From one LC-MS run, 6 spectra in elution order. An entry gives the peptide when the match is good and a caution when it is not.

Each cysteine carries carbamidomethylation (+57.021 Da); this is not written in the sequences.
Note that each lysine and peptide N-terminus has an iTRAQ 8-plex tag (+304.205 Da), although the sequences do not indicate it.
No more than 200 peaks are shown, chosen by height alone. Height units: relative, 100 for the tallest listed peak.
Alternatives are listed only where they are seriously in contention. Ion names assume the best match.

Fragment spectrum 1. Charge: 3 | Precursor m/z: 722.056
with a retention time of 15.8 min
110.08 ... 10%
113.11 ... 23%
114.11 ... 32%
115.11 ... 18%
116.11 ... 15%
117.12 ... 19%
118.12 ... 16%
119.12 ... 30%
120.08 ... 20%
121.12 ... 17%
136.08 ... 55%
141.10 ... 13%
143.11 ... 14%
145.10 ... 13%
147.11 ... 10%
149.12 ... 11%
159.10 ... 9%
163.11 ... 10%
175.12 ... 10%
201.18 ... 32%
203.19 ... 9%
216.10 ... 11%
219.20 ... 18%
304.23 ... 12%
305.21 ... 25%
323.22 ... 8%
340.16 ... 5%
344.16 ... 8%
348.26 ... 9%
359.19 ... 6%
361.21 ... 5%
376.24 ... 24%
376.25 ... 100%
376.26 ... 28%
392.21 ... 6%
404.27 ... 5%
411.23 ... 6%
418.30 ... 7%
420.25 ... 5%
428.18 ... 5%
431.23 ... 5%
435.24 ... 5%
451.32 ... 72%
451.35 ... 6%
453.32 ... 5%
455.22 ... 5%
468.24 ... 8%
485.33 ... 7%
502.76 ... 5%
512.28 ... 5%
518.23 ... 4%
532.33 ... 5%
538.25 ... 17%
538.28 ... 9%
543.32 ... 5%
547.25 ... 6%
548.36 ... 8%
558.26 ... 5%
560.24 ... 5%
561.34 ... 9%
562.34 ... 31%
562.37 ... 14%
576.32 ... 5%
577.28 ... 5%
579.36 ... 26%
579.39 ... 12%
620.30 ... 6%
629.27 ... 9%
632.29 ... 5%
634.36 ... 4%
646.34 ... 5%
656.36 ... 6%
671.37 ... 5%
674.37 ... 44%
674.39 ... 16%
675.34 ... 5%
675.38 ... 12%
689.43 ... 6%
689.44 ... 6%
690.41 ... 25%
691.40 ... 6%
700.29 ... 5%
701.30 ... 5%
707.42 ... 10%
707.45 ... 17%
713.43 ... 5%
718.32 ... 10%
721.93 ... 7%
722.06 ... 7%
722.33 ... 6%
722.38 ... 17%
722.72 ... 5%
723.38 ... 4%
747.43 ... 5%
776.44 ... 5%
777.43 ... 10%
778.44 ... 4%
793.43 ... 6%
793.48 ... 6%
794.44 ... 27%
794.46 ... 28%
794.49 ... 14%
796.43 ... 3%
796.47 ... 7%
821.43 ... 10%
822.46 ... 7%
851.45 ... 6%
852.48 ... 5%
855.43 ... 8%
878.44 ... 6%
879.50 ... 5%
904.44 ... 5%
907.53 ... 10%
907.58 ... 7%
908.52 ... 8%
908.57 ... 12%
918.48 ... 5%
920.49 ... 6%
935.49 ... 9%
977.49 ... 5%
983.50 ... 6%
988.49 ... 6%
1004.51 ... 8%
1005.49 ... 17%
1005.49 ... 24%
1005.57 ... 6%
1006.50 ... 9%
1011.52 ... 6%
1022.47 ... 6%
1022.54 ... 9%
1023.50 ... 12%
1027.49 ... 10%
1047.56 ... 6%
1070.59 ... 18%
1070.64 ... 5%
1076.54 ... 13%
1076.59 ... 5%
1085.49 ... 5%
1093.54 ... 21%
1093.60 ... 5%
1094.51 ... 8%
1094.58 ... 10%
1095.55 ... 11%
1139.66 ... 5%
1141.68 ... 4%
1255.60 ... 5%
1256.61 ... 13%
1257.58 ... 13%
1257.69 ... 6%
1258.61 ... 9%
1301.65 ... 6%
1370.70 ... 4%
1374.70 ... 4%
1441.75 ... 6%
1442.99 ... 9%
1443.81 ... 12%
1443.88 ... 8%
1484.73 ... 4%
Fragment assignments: y1 (451.32); y2 (579.39); y3 (707.45); y4 (794.46); y5 (907.53); y6 (1070.59); b1 (376.25); b4 (674.37); b5 (821.43); b6 (878.44); b7 (935.49); b9 (1093.54); b10 (1256.61); y2-NH3 (562.34); y3-NH3 (690.41); y4-H2O (776.44); y4-NH3 (777.43); y9-H2O^2 (634.36); y12-H2O^2 (793.43); b4-H2O (656.36); b8-H2O (1004.51); b8-NH3 (1005.49); b9-NH3 (1076.54); a1 (348.26); a3 (532.33); tag reporter (113.11); tag reporter (114.11); tag reporter (115.11); tag reporter (116.11); tag reporter (117.12); tag reporter (118.12); tag reporter (119.12); y4-NH3 13C (778.44); b8-NH3 13C (1006.50)
Candidate peptides:
1. APSNFGGSAYLSQQK at M+1 | almost certain, 99%
Calculated monoisotopic mass: 2162.1581 Da
Measured neutral mass: 2163.146 Da (M+1 peak)
Order not shown by the fragments: P2-N4, S8-A9

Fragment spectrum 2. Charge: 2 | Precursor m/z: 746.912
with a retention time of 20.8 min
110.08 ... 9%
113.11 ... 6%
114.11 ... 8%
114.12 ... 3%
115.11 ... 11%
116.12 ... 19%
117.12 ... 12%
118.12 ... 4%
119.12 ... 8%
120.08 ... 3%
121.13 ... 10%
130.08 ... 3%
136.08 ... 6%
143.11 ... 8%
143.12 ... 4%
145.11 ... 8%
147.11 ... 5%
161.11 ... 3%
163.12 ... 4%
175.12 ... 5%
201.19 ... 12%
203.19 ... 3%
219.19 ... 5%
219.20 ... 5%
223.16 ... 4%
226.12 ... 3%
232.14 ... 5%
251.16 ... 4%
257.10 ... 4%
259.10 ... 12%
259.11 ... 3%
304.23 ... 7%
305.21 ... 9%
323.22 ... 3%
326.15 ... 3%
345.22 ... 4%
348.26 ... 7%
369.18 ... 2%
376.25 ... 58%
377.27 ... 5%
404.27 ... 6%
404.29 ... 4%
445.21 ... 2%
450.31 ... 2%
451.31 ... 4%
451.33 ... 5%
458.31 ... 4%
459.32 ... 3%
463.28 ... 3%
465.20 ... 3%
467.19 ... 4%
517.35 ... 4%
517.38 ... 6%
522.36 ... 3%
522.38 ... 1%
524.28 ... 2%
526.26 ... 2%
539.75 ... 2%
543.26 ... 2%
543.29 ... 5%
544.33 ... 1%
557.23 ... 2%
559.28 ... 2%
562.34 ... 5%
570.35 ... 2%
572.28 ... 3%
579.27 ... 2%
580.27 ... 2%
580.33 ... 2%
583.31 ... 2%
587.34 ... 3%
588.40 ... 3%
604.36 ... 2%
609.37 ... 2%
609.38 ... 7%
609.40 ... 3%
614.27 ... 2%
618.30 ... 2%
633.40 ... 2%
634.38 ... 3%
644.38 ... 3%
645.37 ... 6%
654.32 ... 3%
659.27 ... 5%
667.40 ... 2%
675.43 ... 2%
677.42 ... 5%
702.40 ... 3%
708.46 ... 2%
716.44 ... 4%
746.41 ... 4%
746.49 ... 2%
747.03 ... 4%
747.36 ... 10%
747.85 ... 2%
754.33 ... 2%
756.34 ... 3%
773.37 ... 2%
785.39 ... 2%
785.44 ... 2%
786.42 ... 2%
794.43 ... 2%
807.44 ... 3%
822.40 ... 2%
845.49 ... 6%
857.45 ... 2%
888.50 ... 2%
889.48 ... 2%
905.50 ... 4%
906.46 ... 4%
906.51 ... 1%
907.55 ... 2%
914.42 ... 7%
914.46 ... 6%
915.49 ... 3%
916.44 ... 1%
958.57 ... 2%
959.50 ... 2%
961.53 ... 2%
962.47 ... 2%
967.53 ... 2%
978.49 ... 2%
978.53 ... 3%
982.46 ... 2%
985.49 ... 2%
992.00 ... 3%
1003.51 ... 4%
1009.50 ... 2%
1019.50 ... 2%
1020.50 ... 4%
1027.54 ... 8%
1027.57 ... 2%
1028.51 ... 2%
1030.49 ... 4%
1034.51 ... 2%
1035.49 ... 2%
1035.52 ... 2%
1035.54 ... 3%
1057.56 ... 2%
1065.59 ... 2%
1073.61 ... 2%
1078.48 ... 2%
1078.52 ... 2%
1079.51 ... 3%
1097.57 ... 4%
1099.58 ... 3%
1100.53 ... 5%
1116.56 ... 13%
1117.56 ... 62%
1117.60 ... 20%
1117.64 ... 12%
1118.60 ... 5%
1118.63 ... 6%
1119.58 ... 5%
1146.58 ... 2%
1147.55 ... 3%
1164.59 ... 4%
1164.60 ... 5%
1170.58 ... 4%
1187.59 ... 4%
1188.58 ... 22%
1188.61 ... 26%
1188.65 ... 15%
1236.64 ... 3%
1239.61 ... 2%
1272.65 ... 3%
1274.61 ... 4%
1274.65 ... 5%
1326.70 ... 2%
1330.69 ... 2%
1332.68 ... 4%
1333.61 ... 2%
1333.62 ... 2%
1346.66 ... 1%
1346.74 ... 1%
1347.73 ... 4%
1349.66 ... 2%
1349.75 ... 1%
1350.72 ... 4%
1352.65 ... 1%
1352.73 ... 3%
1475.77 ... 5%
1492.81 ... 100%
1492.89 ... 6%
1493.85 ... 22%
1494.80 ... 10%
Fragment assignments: y1 (175.12); y2 (232.14); y3 (345.22); y4 (458.31); y6 (644.38); y8 (905.50); y9 (1020.50); y10 (1117.56); y10^2 (559.28); b1 (376.25); b6 (906.46); b7 (1035.49); y10-H2O (1099.58); y10-NH3 (1100.53); a1 (348.26); parent (1492.81); whole tag (305.21); tag reporter (113.11); tag reporter (114.11); tag reporter (114.12); tag reporter (115.11); tag reporter (116.12); tag reporter (117.12); tag reporter (118.12); tag reporter (119.12)
Candidate peptides:
1. APN[Deamidated]NFGEIIGR | about even, 60%
2. APNN[Deamidated]FGEIIGR | less likely, 30%
Measured neutral mass: 1491.809 Da

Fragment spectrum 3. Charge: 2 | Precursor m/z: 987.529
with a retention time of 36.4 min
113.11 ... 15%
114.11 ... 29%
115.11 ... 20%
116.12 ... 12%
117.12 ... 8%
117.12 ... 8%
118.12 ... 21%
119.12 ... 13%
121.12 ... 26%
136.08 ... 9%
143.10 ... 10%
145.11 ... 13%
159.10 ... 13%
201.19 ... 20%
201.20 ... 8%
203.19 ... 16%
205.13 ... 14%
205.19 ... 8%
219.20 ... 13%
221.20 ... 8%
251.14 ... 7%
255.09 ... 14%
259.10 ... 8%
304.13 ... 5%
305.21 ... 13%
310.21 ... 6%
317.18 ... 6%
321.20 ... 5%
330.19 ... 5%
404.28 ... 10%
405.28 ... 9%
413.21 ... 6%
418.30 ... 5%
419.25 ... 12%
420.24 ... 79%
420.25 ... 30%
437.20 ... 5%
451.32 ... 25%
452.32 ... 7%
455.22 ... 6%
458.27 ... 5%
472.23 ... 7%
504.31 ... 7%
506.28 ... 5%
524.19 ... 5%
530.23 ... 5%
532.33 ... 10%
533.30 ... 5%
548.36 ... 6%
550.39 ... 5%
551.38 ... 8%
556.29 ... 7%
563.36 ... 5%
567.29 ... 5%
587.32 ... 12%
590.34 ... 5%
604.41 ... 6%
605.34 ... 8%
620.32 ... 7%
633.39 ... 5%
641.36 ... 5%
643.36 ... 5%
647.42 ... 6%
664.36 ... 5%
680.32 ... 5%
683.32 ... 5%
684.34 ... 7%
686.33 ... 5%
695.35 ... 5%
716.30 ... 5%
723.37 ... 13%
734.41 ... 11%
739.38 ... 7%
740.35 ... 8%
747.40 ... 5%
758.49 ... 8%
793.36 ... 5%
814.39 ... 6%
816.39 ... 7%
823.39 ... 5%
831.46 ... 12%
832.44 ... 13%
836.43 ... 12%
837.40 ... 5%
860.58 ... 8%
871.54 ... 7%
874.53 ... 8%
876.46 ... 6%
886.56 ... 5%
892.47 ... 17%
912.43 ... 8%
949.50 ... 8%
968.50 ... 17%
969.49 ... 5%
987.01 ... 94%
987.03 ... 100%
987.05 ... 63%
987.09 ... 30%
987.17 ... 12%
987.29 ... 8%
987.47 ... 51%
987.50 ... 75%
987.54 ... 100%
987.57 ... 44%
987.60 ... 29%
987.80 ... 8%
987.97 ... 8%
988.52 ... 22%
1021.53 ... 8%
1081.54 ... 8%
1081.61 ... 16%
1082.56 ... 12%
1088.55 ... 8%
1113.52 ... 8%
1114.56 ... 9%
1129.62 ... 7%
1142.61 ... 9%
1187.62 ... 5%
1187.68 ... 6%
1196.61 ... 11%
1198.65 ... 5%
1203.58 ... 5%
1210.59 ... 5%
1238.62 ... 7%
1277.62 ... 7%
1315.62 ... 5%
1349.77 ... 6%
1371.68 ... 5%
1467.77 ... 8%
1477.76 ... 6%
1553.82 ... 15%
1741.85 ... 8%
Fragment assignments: y3 (419.25); y4 (506.28); y5 (605.34); y8 (968.50); y10 (1196.61); y13 (1553.82); b1 (420.24); b3 (664.36); b5 (892.47); b7 (1142.61); b10 (1467.77); y5-H2O (587.32); tag reporter (113.11); tag reporter (114.11); tag reporter (115.11); tag reporter (116.12); tag reporter (117.12); tag reporter (118.12); tag reporter (119.12)
Candidate peptides:
1. DPFLDLHPEVSMLR at M+1 | almost certain, 99%
Calculated monoisotopic mass: 1972.0395 Da
Measured neutral mass: 1973.043 Da (M+1 peak)
Order not shown by the fragments: P2-F3, P8-E9, M12-R14

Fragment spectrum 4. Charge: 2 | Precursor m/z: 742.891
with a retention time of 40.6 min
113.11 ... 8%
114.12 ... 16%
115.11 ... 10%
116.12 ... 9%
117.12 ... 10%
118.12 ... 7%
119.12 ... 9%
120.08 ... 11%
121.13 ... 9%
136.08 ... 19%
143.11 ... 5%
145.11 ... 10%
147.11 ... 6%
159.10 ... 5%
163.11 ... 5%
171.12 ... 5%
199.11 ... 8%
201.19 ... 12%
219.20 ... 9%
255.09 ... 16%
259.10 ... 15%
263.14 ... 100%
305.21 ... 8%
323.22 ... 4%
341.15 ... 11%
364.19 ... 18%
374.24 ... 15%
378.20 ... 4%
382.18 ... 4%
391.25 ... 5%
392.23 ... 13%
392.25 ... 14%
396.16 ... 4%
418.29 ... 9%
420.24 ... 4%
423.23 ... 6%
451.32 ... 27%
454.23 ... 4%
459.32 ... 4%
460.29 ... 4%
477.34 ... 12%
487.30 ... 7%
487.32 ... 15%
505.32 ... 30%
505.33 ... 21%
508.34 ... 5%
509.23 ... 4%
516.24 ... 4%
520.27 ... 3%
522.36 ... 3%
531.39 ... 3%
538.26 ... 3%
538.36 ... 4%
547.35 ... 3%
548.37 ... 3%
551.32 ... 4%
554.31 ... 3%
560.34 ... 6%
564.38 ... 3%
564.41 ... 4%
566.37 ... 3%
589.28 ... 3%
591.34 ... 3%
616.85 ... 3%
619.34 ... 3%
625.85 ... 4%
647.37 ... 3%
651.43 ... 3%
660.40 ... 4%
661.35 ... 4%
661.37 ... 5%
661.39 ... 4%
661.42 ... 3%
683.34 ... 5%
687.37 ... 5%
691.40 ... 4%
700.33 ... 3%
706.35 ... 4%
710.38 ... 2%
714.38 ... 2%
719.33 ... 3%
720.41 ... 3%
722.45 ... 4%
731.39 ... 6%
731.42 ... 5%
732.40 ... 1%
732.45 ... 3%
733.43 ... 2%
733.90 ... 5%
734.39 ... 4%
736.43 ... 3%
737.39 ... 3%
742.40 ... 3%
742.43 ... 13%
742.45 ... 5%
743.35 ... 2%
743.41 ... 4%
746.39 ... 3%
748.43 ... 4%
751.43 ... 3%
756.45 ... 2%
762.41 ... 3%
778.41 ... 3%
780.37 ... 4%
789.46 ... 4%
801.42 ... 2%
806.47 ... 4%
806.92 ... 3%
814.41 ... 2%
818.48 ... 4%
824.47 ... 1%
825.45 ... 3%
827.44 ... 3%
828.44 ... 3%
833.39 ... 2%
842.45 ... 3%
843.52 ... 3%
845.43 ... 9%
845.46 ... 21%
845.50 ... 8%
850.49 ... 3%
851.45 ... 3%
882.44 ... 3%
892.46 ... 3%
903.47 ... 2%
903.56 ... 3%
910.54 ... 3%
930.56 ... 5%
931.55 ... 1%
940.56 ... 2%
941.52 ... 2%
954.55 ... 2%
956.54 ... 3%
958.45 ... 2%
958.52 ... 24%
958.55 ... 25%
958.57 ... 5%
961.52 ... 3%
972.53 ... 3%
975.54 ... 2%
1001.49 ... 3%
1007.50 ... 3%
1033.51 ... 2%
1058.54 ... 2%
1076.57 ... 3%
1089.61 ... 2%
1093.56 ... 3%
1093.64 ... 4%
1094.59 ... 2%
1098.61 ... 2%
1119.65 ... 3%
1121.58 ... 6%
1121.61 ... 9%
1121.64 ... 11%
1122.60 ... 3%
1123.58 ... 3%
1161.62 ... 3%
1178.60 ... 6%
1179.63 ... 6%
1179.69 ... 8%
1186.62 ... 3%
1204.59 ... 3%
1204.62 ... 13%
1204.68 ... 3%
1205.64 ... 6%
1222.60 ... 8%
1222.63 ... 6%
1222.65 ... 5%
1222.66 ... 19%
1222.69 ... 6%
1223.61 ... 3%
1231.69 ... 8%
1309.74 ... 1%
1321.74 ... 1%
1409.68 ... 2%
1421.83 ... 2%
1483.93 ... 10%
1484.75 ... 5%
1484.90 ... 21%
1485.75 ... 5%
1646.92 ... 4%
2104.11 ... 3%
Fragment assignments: y2 (263.14); y3 (364.19); y9 (1093.56); b1 (392.25); b2 (505.33); b4 (731.42); b5 (845.46); b6 (958.55); b7 (1121.61); b8 (1222.66); y4-H2O (509.23); b2-H2O (487.32); b6-H2O (940.56); b6-NH3 (941.52); b8-H2O (1204.68); a2 (477.34); a6 (930.56); parent-H2O^2 (733.90); parent-NH3^2 (734.39); internal-LYT (378.20); Y immonium (136.08); whole tag (305.21); tag reporter (113.11); tag reporter (114.12); tag reporter (115.11); tag reporter (116.12); tag reporter (117.12); tag reporter (118.12); tag reporter (119.12); b7 13C (1122.60)
Candidate peptides:
1. SIPENLYTPF | almost certain, 99%
Calculated monoisotopic mass: 1483.7866 Da
Protein: Phosphotransferase (Ahy_B06g079825, A0A444YG84)
Measured neutral mass: 1483.767 Da
Order not shown by the fragments: P3-E4, P9-F10

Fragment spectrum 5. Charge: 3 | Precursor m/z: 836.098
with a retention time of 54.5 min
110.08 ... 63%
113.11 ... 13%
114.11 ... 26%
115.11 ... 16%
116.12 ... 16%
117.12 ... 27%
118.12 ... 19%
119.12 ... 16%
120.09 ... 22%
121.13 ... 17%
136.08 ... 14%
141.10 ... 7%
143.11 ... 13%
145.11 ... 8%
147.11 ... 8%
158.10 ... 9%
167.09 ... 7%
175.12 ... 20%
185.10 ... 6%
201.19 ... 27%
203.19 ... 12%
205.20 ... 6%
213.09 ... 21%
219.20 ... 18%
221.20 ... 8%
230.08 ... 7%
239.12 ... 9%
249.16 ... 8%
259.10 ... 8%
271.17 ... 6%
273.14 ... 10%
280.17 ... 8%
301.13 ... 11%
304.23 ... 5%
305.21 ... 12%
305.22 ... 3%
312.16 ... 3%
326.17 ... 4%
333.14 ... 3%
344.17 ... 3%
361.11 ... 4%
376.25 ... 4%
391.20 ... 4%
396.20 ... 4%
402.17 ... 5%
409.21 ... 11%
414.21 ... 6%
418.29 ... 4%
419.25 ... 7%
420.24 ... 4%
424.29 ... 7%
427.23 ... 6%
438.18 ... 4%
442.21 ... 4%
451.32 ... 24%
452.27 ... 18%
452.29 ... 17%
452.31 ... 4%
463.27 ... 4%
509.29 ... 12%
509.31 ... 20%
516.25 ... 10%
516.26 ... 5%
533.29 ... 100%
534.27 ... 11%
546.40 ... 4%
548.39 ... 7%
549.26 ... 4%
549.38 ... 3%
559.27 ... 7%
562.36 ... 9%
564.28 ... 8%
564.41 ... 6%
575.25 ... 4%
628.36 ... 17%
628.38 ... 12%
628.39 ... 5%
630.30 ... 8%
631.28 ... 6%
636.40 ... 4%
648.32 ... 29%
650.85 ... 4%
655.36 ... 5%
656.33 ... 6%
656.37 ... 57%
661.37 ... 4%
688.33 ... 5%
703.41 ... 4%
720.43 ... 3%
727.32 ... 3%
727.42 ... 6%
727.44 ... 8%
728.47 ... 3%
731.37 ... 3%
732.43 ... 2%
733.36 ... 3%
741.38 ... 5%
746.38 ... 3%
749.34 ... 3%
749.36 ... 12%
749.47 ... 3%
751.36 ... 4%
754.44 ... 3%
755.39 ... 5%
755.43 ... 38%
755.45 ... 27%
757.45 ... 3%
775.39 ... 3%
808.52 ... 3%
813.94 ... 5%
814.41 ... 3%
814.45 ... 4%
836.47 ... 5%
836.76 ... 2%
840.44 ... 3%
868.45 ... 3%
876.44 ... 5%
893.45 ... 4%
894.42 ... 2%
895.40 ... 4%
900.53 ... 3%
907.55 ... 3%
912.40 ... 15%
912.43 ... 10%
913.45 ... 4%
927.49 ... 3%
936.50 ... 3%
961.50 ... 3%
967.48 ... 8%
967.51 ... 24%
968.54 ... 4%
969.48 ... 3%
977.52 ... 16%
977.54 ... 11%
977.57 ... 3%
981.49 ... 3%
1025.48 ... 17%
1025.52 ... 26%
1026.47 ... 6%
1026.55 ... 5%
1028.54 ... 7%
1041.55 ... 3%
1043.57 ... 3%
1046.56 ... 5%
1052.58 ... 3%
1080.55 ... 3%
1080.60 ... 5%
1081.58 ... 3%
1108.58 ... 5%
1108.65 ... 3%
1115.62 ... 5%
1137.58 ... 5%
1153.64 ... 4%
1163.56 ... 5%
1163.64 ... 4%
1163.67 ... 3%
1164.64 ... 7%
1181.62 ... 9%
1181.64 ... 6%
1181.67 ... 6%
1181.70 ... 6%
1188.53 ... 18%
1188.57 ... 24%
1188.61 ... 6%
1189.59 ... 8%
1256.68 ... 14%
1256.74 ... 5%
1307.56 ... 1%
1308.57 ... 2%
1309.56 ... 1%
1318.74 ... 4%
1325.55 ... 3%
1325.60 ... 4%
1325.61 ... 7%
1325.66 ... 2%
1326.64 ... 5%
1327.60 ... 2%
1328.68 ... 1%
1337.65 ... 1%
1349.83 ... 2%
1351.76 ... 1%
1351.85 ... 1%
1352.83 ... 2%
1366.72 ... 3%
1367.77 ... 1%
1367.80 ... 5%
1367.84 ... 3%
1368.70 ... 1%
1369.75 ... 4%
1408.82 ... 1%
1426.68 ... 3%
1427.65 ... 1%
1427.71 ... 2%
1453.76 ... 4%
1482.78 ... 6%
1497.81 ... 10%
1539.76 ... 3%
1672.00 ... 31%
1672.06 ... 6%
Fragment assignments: y3 (419.25); y4 (533.29); y5 (648.32); y6 (749.36); y7 (912.43); y8 (1025.52); y9 (1188.57); y10 (1325.61); y11 (1426.68); y12 (1539.76); b1 (452.29); b2 (509.31); b3 (656.37); b4 (755.45); b6 (967.51); b7 (1080.60); b8 (1181.64); b9 (1318.74); b10^2 (741.38); y2-NH3 (271.17); y4-NH3 (516.26); y5-NH3 (631.28); y7-H2O (894.42); y7-NH3 (895.40); b8-H2O (1163.64); b9-H2O^2 (650.85); a1 (424.29); a3 (628.38); a4 (727.44); internal-VPD (312.16); internal-PDL (326.17); internal-HYL (414.21); internal-PDLTH (564.28); Y immonium (136.08); tag reporter (113.11); tag reporter (114.11); tag reporter (115.11); tag reporter (116.12); tag reporter (117.12); tag reporter (118.12); tag reporter (119.12)
Candidate peptides:
1. FGFVPDLTHYLYTN[Deamidated]NMLR | highly likely, 95%
Calculated monoisotopic mass: 2505.2669 Da
Measured neutral mass: 2505.272 Da
Order not shown by the fragments: P5-D6, M16-R18

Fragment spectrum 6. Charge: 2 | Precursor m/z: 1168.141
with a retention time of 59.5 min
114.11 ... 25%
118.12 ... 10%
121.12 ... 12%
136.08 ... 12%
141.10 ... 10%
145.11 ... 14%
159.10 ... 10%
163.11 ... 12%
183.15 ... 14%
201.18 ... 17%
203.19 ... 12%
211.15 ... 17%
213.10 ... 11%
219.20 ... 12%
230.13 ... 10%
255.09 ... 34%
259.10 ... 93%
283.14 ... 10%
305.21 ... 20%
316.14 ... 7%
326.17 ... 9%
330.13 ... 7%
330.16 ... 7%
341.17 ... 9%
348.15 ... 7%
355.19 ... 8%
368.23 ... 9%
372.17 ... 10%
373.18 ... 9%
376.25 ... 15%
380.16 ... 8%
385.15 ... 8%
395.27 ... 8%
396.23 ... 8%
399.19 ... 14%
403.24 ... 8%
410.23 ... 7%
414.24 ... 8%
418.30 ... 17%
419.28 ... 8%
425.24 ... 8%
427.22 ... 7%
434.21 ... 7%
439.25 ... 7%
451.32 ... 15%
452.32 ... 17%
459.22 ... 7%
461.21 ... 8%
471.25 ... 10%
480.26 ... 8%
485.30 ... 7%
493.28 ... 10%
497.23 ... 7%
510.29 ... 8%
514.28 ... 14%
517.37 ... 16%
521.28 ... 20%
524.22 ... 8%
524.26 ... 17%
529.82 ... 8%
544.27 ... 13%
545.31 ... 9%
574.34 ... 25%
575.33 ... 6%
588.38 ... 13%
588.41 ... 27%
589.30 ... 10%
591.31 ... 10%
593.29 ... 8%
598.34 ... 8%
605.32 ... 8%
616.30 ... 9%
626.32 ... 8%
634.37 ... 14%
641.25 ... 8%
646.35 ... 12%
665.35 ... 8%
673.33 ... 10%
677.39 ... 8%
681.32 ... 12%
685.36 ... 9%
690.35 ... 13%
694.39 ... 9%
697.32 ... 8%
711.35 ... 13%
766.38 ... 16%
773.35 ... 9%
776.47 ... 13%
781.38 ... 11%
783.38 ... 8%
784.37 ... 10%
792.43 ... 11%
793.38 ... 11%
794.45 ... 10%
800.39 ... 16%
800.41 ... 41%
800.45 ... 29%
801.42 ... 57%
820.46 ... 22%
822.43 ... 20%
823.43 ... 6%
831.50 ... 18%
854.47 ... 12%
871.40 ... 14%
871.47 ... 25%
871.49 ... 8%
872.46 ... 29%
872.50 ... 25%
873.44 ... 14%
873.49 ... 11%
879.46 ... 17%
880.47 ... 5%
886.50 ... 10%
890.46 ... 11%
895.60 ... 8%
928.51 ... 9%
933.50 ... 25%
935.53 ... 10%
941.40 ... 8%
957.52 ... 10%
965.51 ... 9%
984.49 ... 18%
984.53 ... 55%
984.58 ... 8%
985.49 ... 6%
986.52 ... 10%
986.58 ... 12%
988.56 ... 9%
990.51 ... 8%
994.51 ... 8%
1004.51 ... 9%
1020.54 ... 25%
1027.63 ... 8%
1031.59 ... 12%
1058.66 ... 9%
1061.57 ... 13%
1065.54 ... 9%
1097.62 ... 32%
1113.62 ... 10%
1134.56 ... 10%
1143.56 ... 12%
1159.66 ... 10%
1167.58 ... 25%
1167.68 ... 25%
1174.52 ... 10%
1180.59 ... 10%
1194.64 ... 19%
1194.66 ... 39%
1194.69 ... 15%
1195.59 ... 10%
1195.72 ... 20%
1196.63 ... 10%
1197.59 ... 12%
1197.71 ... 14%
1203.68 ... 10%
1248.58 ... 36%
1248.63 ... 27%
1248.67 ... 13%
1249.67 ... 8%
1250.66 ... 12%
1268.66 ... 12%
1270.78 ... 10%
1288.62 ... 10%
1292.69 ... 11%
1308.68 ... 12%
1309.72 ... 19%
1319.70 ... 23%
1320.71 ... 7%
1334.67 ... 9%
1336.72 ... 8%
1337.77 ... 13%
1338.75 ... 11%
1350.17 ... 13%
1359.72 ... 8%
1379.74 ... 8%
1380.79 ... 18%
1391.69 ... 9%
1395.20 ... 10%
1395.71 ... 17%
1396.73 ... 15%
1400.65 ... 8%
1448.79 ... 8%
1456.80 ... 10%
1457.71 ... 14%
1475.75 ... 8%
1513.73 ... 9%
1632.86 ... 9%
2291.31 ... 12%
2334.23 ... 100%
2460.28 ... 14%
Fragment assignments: no ion series assigned
Candidate peptides: unknown
Measured neutral mass: 2334.267 Da

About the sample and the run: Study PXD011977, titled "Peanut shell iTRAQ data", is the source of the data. Material from Arachis hypogaea was analysed. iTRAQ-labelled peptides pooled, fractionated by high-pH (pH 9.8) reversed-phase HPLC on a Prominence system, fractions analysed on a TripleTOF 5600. Recorded for this sample: run type: fraction series; material: shell; extract: high-pH reversed-phase peptide fraction; itraq channels: mixed treatment conditions. Enzyme used for proteolysis: trypsin. Acquisition was done on TripleTOF 5600.